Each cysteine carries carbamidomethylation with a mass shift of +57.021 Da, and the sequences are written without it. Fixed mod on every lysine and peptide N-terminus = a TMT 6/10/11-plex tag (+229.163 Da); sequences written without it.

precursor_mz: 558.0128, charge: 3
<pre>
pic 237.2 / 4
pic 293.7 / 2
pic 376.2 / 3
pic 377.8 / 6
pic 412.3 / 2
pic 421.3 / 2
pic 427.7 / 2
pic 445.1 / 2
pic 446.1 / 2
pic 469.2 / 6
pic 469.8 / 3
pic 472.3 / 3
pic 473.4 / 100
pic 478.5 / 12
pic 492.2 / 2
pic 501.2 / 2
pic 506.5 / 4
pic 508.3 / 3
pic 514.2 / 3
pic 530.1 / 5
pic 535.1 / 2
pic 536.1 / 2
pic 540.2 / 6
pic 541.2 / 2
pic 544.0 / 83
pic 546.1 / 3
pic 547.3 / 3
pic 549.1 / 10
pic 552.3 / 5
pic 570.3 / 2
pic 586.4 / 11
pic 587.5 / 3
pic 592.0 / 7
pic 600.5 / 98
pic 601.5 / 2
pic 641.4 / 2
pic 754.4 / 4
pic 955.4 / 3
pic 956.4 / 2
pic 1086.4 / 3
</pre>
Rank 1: NLIALSNMLPK
How sure: very strong, 99%
Molecular formula: C70[13C]8H136N16[15N]2O19S
Monoisotopic mass: 1671.0159 Da
Precursor error: +0.4 ppm
Share of listed intensity explained: 79%
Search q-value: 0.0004
Protein match: Aminopeptidase N (Anpep, P97449)
Protein positions: 242-252
Specificity: one end was not made by the enzyme
Order not fixed by the main ion series: N1-A4, S6-N7
Ions assigned:
<pre>
pic 237.2 / 4 = y2²⁺
pic 293.7 / 2 = y3²⁺
pic 376.2 / 3 = y1
pic 377.8 / 6 = b5²⁺
pic 412.3 / 2 = ?
pic 421.3 / 2 = ?
pic 427.7 / 2 = ?
pic 445.1 / 2 = ?
pic 446.1 / 2 = ?
pic 469.2 / 6 = ?
pic 469.8 / 3 = ?
pic 472.3 / 3 = ?
pic 473.4 / 100 = y2
pic 478.5 / 12 = b7²⁺
pic 492.2 / 2 = ?
pic 501.2 / 2 = ?
pic 506.5 / 4 = ?
pic 508.3 / 3 = ?
pic 514.2 / 3 = ?
pic 530.1 / 5 = ?
pic 535.1 / 2 = ?
pic 536.1 / 2 = ?
pic 540.2 / 6 = ?
pic 541.2 / 2 = ?
pic 544.0 / 83 = b8²⁺
pic 546.1 / 3 = ?
pic 547.3 / 3 = ?
pic 549.1 / 10 = ?
pic 552.3 / 5 = ?
pic 570.3 / 2 = ?
pic 586.4 / 11 = y3
pic 587.5 / 3 = y3+i
pic 592.0 / 7 = ?
pic 600.5 / 98 = b9²⁺
pic 601.5 / 2 = ?
pic 641.4 / 2 = b4
pic 754.4 / 4 = b5
pic 955.4 / 3 = b7
pic 956.4 / 2 = b7+i
pic 1086.4 / 3 = ?
</pre>

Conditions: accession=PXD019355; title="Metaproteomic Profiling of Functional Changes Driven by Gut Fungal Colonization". The sample was obtained from Mus musculus. Recorded for this sample: material: jejunal tissue. Proteins were proteolysed with trypsin. Mass spectrometer: Orbitrap Fusion Lumos. Fragmentation method: CID. Fragment m/z values are accurate only to about 0.5.